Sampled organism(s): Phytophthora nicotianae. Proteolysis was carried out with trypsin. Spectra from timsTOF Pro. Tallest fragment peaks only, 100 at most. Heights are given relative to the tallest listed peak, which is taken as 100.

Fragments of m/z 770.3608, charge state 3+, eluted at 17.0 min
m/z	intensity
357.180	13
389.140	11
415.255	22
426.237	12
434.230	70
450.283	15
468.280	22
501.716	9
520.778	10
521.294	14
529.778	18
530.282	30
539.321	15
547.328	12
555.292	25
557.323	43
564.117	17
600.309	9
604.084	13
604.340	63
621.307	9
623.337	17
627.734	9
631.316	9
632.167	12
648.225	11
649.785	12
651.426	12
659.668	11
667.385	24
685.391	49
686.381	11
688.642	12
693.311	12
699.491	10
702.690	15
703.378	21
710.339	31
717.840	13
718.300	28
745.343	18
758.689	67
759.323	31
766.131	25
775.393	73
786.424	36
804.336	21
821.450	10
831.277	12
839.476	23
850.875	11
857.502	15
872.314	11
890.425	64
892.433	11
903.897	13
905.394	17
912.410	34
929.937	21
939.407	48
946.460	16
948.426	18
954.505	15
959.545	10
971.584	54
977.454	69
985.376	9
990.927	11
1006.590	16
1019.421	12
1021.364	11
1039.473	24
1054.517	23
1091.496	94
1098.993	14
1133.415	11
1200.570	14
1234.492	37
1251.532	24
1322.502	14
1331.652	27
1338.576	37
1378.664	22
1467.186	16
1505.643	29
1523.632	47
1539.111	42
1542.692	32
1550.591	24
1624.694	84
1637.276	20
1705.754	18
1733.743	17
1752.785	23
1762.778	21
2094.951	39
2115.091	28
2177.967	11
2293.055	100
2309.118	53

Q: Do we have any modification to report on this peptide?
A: Affirmative: carbamidomethylation on C12.

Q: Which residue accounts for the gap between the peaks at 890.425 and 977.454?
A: For a gap of 87.029, the match is serine (S), with residue mass 87.032.

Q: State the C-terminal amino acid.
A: The residue is lysine (K).

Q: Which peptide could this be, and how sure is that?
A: LTVTAAQTANSC(+57.02)NSDGNGIADTK
Probability correct: 99%

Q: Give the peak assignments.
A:
ion	m/z
int GIAD	357.18
b4	415.26
y4	434.23
b5-18	468.28
y5-17	530.28
b6-18	539.32
b6	557.32
y6	604.34
b7-18	667.39
b7	685.39
y14-17(2+)	718.30
y8	775.39
b8	786.42
y16-17(2+)	804.34
b9-18	839.48
y9	890.43
y18-17(2+)	903.90
y18(2+)	912.41
y19-17(2+)	939.41
b10-17	954.51
y10	977.45
y21-17(2+)	1039.47
y11	1091.50
b12-18	1200.57
y12-17	1234.49
y12	1251.53
y13	1338.58
y15-18	1505.64
y15	1523.63
y16	1624.69
b17	1705.75
b18	1762.78
y21	2094.95
y22-18	2177.97